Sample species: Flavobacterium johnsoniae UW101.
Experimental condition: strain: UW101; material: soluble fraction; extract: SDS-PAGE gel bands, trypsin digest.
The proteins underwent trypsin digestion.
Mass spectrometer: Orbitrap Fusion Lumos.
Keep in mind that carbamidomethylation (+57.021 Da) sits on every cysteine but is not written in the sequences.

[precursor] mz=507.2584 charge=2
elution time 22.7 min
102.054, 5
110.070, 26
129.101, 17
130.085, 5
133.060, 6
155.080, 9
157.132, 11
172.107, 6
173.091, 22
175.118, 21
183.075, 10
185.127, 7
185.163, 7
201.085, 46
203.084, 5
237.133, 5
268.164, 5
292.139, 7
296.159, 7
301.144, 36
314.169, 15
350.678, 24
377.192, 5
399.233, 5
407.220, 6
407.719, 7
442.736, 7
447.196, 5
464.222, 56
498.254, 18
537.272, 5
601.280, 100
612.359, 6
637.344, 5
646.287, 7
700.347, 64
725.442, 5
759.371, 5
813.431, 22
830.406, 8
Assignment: EAIVHSW(+15.99)R
How sure: 0.90
Mods: oxidation on W7; Bond coverage: 7 of 7; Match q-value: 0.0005; Observed mass: 1012.502 Da
Marked peaks: 601.280 [y4]; 700.347 [y5]; 464.222 [y3]; 201.085 [b2]; 301.144 [y4++]; 110.070 [Imm-H]; 350.678 [y5++]; 813.431 [y6]; 173.091 [a2]; 175.118 [y1]; 498.254 [prec-H2O++]; 314.169 [b3]; 157.132 [internal AI-CO]; 183.075 [b2-H2O]; 185.127 [internal AI]; 296.159 [b3-H2O]; 442.736 [y7++]; 292.139 [y4-H2O++]; 407.220 [y6++]; 377.192 [y2]; 237.133 [internal VH]; 102.054 [a1]; 447.196 [y3-NH3]